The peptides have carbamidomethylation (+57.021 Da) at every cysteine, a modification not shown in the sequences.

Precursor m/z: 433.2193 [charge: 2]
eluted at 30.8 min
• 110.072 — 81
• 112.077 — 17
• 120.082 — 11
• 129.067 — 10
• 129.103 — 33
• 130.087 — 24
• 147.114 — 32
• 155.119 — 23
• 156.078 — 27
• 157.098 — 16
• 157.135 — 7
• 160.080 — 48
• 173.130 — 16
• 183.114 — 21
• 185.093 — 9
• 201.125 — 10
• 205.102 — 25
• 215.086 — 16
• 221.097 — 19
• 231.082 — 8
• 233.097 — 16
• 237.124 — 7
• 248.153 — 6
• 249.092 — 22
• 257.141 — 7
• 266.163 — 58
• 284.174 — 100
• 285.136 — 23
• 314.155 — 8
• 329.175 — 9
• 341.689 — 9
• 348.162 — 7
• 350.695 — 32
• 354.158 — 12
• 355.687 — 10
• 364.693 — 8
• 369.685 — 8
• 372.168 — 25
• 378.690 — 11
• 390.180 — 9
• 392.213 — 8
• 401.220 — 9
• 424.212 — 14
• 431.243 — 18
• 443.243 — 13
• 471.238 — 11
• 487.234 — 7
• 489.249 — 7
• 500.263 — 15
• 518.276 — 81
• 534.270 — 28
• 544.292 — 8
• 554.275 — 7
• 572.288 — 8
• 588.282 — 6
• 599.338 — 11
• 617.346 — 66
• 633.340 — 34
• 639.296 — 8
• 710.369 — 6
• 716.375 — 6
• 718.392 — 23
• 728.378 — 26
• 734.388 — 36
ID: M[Oxidation]TVSFHK, 99%
Mods: oxidation on M1; Mass error: +8.9 ppm; Share of listed intensity explained: 62%; Neutral mass: 864.424 Da
Ion assignments:
• 110.072 — 81 <immonium H>
• 112.077 — 17 <unknown>
• 120.082 — 11 <immonium F>
• 129.067 — 10 <unknown>
• 129.103 — 33 <y1-H2O>
• 130.087 — 24 <y1-NH3>
• 147.114 — 32 <y1>
• 155.119 — 23 <unknown>
• 156.078 — 27 <unknown>
• 157.098 — 16 <unknown>
• 157.135 — 7 <unknown>
• 160.080 — 48 <unknown>
• 173.130 — 16 <internal TV-CO>
• 183.114 — 21 <internal TV-H2O>
• 185.093 — 9 <b2-CH4SO>
• 201.125 — 10 <internal TV>
• 205.102 — 25 <unknown>
• 215.086 — 16 <unknown>
• 221.097 — 19 <a2>
• 231.082 — 8 <b2-H2O>
• 233.097 — 16 <unknown>
• 237.124 — 7 <unknown>
• 248.153 — 6 <unknown>
• 249.092 — 22 <b2>
• 257.141 — 7 <internal FH-CO>
• 266.163 — 58 <y2-H2O>
• 284.174 — 100 <y2>
• 285.136 — 23 <internal FH>
• 314.155 — 8 <unknown>
• 329.175 — 9 <unknown>
• 341.689 — 9 <unknown>
• 348.162 — 7 <b3>
• 350.695 — 32 <y6-H2O²⁺>
• 354.158 — 12 <internal SFH-H2O>
• 355.687 — 10 <unknown>
• 364.693 — 8 <unknown>
• 369.685 — 8 <unknown>
• 372.168 — 25 <internal SFH>
• 378.690 — 11 <unknown>
• 390.180 — 9 <unknown>
• 392.213 — 8 <unknown>
• 401.220 — 9 <parent-CH4SO²⁺>
• 424.212 — 14 <parent-H2O²⁺>
• 431.243 — 18 <y3>
• 443.243 — 13 <unknown>
• 471.238 — 11 <internal VSFH>
• 487.234 — 7 <unknown>
• 489.249 — 7 <unknown>
• 500.263 — 15 <y4-H2O>
• 518.276 — 81 <y4>
• 534.270 — 28 <unknown>
• 544.292 — 8 <unknown>
• 554.275 — 7 <unknown>
• 572.288 — 8 <unknown>
• 588.282 — 6 <unknown>
• 599.338 — 11 <y5-H2O>
• 617.346 — 66 <y5>
• 633.340 — 34 <unknown>
• 639.296 — 8 <unknown>
• 710.369 — 6 <unknown>
• 716.375 — 6 <unknown>
• 718.392 — 23 <y6>
• 728.378 — 26 <unknown>
• 734.388 — 36 <unknown>

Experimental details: Sample species: Homo sapiens. The spectra were recorded with HCD fragmentation.